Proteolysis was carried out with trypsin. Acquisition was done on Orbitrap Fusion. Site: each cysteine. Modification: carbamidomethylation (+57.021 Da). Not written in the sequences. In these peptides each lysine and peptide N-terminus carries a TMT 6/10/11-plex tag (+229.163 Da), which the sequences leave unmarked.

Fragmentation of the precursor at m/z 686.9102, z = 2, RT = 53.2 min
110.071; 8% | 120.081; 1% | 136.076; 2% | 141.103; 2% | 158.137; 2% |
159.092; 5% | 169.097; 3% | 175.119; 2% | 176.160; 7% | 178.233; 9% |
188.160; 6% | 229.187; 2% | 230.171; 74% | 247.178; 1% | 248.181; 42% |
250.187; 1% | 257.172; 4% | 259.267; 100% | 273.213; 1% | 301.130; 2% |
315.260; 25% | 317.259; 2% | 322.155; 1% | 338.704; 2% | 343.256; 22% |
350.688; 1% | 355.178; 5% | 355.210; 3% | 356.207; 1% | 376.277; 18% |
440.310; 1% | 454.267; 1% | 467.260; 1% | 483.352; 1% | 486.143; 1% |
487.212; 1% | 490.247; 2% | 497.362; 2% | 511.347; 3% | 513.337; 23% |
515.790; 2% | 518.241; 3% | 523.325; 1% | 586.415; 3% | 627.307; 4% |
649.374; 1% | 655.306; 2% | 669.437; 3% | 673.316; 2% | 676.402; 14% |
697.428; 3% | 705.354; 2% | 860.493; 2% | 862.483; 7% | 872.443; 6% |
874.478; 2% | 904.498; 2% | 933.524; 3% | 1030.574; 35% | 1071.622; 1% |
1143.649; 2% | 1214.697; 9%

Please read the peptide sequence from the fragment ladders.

From precursor m/z 686.9102 and charge 2+, the neutral mass comes to 1371.806 Da.

y series, read from the C-terminus, beginning at water plus a proton (19.018):
y1 376.277: +357.259 = K(+229.16)
y2 513.337: +137.060 = H
y3 676.402: +163.065 = Y
y4 862.483: +186.081 = W
y5 933.524: +71.041 = A
y6 1030.574: +97.050 = P
Step from the final y ion to the whole peptide (MH+): 342.24 = L/I with the terminal +229.16

The b ladder begins at 1.007 (a proton) and is read from the N-terminus:
b1 343.256: +342.249 = L/I with the terminal +229.16
b2 440.310: +97.054 = P
b3 511.347: +71.037 = A
b4 697.428: +186.081 = W
b5 860.493: +163.065 = Y
From the end of the b ladder to the whole peptide (MH+, less water): 494.31 = tentatively H + K(+229.16), order unknown

Peptide match IPAWYHK; calc. mass 1371.807 Da. The ladders do not distinguish L from I.

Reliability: high
Peak annotations:
m/z 110.071: imm H
m/z 136.076: imm Y
m/z 159.092: imm W
m/z 230.171: tag ion
m/z 315.260: a1
m/z 343.256: b1
m/z 355.178: internal-PAW
m/z 376.277: y1
m/z 440.310: b2
m/z 467.260: y5++
m/z 483.352: a3
m/z 487.212: internal-WYH
m/z 511.347: b3
m/z 513.337: y2
m/z 515.790: y6++
m/z 518.241: internal-PAWY
m/z 655.306: internal-PAWYH
m/z 669.437: a4
m/z 676.402: y3
m/z 697.428: b4
m/z 860.493: b5
m/z 862.483: y4
m/z 933.524: y5
m/z 1030.574: y6